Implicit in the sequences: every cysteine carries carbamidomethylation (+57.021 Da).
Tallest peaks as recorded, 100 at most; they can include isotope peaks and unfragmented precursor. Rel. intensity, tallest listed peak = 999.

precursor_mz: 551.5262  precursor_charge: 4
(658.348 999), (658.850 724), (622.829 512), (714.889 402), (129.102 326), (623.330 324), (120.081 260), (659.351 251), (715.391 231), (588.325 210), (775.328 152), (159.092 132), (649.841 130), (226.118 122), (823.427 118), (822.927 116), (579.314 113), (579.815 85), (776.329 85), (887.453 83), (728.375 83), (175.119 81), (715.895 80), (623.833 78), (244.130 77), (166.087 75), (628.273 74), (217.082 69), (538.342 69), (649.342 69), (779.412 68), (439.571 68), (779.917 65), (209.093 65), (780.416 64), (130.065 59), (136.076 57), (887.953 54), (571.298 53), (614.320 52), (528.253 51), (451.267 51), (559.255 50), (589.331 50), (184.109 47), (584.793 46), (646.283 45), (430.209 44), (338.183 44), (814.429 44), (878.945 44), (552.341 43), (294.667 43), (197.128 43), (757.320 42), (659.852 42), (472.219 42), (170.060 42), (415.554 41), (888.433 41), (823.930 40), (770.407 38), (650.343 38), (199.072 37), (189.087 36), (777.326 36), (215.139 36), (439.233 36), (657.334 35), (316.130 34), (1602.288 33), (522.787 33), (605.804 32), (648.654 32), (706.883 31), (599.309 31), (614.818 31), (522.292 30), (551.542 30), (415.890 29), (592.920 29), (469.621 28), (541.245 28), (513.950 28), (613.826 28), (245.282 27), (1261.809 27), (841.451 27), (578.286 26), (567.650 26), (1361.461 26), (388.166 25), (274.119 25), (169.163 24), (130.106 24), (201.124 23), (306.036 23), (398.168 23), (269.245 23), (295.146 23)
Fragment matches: 658.35 = y11(2+), 658.85 = y11(2+) M+1, 622.83 = y10(2+), 714.89 = y12(2+), 623.33 = y10(2+) M+1, 659.35 = y11(2+) M+2, 715.39 = y12(2+) M+1, 588.33 = y4, 775.33 = b6, 159.09 = imm. W, 649.84 = y11-17(2+), 226.12 = b2-18, 823.43 = y14(2+) M+1, 822.93 = y14(2+), 579.31 = y9(2+), 579.82 = y9(2+) M+1, 776.33 = b6 M+1, 887.45 = y15(2+), 175.12 = y1, 715.90 = y12(2+) M+2, 623.83 = y10(2+) M+2, 244.13 = b2, 628.27 = b5-18, 217.08 = internal-ES, 649.34 = y11-18(2+), 779.41 = y13(2+), 779.92 = y13(2+) M+1, 780.42 = y13(2+) M+2, 136.08 = imm. Y, 887.95 = y15(2+) M+1, 571.30 = y4-17, 614.32 = y10-17(2+), 451.27 = y3, 559.26 = b4, 589.33 = y4 M+1, 646.28 = b5, 430.21 = b3, 338.18 = y2, 294.67 = y4(2+), 757.32 = b6-18, 659.85 = y11(2+) M+3, 415.55 = y10(3+), 823.93 = y14(2+) M+2, 770.41 = y13-18(2+), 650.34 = y11-17(2+) M+1, 199.07 = internal-ES-18, 189.09 = internal-ES-28, 777.33 = b6 M+2, 439.23 = y11(3+), 316.13 = internal-WE, 614.82 = y10-17(2+) M+1, 522.29 = y8(2+), 415.89 = y10(3+) M+1, 541.25 = b4-18, 613.83 = y10-18(2+), 388.17 = b6(2+)
Candidate: DKWESEIASNIRADHLYR
P(correct): 0.98
Modified residues: none
Elemental formula: C96H147N29O31
Calculated mass: 2202.0818 Da
Mass error: -2.8 ppm
Intensity explained: 75%
Bond coverage: 13 of 17
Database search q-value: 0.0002
Species: Trichoplusia ni
Precursor neutral mass: 2202.076 Da

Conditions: Sample species: Trichoplusia ni. Recorded for this sample: strain: High Five cells; material: purified recombinant human UBR4/KCMF1/CALM1 complex with copurified insect proteins; extract: HisTrap affinity and size-exclusion purification. Enzyme: Asp-N. Acquired on Orbitrap Exploris 480 with HCD.